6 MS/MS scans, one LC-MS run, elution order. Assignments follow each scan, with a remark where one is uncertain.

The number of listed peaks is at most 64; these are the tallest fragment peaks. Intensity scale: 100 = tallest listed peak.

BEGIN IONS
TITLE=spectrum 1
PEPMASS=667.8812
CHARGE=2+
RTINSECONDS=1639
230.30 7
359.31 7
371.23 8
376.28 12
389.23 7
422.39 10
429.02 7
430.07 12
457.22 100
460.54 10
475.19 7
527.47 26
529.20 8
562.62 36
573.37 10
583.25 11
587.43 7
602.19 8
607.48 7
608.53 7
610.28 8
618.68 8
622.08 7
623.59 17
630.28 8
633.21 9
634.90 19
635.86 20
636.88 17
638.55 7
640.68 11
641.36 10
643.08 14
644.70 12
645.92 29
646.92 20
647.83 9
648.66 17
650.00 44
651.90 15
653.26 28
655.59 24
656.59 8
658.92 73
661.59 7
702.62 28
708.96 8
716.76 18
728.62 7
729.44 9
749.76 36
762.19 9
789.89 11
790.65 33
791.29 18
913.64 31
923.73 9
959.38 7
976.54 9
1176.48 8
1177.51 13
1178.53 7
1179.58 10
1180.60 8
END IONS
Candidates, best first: {"[TMT6plex]-ETIEQEK[TMT6plex]": "possible"}
Matched peaks:
ion	m/z
y1	376.28
b3	573.37
y3	633.21
prec-18(2+)	658.92
y4	762.19
y6	976.54

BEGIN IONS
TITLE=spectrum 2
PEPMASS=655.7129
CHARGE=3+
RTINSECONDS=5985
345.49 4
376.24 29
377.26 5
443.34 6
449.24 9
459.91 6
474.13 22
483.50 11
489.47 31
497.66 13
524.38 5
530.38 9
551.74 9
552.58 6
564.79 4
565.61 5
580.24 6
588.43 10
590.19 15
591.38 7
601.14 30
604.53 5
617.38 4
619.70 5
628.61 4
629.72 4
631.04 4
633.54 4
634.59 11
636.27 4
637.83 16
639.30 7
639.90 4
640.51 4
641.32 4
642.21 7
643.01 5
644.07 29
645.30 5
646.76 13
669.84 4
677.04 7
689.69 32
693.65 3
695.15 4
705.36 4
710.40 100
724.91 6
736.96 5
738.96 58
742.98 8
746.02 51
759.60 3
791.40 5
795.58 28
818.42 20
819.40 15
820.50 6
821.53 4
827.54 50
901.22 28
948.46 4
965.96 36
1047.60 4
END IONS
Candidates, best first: {"[TMT6plex]-GGTLFGGEVC[Carbamidomethyl]K[Acetyl]VIK[TMT6plex]": "likely"}
Matched peaks:
ion	m/z
y1	376.24
y1 isotope	377.26
y2	489.47
a4	530.38
y3	588.43
y9(2+)	631.04
b11(2+)	689.69
b5	705.36
b12(2+)	738.96
b13(2+)	795.58
b8	948.46
b9	1047.60

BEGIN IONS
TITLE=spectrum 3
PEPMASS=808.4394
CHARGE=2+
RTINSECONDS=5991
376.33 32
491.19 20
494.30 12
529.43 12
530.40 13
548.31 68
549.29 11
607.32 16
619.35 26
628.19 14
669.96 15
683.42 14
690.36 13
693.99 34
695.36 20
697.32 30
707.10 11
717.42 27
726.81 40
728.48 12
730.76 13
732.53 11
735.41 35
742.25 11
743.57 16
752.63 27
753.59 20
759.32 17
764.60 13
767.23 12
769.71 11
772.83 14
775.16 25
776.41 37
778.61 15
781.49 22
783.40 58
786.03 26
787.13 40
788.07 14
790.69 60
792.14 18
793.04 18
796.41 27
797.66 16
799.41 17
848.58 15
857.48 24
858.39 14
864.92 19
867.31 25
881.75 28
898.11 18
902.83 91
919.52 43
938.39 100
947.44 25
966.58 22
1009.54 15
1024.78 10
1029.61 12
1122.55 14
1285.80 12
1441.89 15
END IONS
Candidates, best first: {"[TMT6plex]-TYLQALPYFDR": "likely"}
Matched peaks:
ion	m/z
b2	494.30
b3	607.32
y5	697.32
b4-18	717.42
b4	735.41
prec-18(2+)	799.41
b6	919.52
y8	1009.54
y9	1122.55
y10	1285.80
b10	1441.89

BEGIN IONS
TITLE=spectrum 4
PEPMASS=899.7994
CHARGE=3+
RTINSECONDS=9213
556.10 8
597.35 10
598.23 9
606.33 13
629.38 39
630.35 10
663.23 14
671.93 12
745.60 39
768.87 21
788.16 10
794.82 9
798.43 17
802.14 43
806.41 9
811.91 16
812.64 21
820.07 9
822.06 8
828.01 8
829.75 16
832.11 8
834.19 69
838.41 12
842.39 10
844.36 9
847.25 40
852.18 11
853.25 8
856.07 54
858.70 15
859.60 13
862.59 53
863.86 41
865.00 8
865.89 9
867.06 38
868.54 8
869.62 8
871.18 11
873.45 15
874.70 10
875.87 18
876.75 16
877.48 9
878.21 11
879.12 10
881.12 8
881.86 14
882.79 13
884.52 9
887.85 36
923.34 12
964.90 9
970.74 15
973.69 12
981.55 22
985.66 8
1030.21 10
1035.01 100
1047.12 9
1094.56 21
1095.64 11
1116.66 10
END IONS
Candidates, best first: unknown

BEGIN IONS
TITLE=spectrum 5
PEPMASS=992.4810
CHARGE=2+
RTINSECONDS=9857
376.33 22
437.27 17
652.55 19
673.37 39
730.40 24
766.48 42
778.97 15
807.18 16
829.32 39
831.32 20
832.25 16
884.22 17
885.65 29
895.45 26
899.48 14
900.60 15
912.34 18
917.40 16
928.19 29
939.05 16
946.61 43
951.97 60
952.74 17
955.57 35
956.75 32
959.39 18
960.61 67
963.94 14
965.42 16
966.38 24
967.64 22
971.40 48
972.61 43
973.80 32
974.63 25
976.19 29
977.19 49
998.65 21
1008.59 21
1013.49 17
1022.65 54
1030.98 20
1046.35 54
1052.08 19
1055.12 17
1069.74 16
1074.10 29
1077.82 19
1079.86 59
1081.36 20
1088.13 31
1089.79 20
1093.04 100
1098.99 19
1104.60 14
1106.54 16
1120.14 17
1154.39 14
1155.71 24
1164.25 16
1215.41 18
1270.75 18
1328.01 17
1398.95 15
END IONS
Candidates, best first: unidentified

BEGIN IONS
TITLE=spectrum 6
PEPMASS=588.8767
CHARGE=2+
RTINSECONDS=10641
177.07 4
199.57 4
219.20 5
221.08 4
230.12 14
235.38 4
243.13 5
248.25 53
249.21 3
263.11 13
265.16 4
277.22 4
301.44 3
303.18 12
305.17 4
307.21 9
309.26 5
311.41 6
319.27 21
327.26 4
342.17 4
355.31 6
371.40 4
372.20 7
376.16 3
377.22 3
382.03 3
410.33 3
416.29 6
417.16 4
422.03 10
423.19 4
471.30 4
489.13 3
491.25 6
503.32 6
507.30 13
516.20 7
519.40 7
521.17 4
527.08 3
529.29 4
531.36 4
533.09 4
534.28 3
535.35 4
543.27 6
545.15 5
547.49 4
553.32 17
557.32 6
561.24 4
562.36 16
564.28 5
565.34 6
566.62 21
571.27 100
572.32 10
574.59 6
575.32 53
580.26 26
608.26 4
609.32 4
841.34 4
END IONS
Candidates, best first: no peptide assigned

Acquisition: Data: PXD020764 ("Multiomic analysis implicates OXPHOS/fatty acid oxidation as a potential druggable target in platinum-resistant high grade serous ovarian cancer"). Species: Homo sapiens. Recorded for this sample: material: cells; health: high grade serous ovarian cancer; extract: acetyl-lysine peptide enrichment (acetylome); multiplexed conditions: cell line pairs (platinum-sensitive and resistant), carboplatin 8 h, 24 h or vehicle, plus bridge channel. The digesting enzyme was trypsin. Mass spectrometer Orbitrap Fusion, fragmentation CID. Fragment masses are of low resolution, good to about 0.5 m/z.